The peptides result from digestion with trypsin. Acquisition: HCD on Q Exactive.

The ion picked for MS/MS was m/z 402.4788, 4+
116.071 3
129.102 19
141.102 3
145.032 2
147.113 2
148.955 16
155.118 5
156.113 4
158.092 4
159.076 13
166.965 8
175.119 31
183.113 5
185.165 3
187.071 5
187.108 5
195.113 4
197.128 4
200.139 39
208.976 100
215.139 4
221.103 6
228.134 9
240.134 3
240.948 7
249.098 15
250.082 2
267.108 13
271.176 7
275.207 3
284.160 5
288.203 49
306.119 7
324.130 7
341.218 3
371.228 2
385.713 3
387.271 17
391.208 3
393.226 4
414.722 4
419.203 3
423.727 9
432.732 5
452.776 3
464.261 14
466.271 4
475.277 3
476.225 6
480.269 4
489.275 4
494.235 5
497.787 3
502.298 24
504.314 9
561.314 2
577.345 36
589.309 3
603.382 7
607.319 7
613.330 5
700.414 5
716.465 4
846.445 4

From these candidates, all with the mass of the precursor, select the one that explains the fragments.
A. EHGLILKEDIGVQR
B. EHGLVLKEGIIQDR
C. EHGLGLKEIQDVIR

C
A count of matched b and y ions gives 3 for A, 3 for B and 10 for C.

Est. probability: 99%
Fragment annotation:
m/z 158.092: y1-NH3
m/z 175.119: y1
m/z 228.134: int GLG
m/z 249.098: b2-H2O
m/z 267.108: b2
m/z 271.176: y2-NH3
m/z 288.203: y2
m/z 306.119: b3-H2O
m/z 324.130: b3
m/z 341.218: int GLGL
m/z 371.228: int LKE
m/z 387.271: y3
m/z 419.203: b4-H2O
m/z 423.727: b8-H2O^2
m/z 432.732: b8^2
m/z 476.225: b5-H2O
m/z 480.269: b9-H2O^2
m/z 489.275: b9^2
m/z 494.235: b5
m/z 502.298: y4
m/z 589.309: b6-H2O
m/z 607.319: b6
m/z 613.330: y5-NH3
m/z 846.445: b8-H2O